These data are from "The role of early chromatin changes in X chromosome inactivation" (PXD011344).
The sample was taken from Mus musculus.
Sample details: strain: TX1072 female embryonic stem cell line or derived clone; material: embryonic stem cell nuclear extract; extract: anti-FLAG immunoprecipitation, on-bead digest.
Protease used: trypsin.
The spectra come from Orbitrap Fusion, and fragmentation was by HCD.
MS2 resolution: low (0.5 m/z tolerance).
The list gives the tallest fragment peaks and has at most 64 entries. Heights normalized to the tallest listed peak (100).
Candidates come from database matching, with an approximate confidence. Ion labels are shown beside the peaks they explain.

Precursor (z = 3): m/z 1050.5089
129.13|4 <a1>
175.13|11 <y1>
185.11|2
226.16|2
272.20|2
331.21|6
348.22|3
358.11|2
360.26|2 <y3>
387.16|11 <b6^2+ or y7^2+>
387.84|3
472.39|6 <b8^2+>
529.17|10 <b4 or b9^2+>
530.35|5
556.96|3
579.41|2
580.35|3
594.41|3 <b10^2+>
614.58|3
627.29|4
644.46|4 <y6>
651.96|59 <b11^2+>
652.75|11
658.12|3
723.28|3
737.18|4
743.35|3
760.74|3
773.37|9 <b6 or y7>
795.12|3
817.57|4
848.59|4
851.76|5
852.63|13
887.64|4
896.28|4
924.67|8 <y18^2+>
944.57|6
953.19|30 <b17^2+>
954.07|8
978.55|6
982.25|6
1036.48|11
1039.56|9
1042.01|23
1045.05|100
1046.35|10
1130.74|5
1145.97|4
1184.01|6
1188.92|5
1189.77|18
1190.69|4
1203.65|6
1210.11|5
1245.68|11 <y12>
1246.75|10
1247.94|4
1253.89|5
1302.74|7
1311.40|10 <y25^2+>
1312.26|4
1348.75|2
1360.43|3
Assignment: RRTDEDAVLMDGLTESDTASVNENGLGKR (prob. 0.99)
Elemental formula: C126H213N41O51S; Calculated mass: 3148.5055 Da; Error: -0.2 ppm; Matched intensity: 32%; Bond coverage: 8 of 28; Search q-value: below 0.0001; Taxon: Mus musculus; Residues whose order the peaks leave open: R1-D4, E5-V8, L9-M10, G12-D17, T18-E23, N24-L26, G27-K28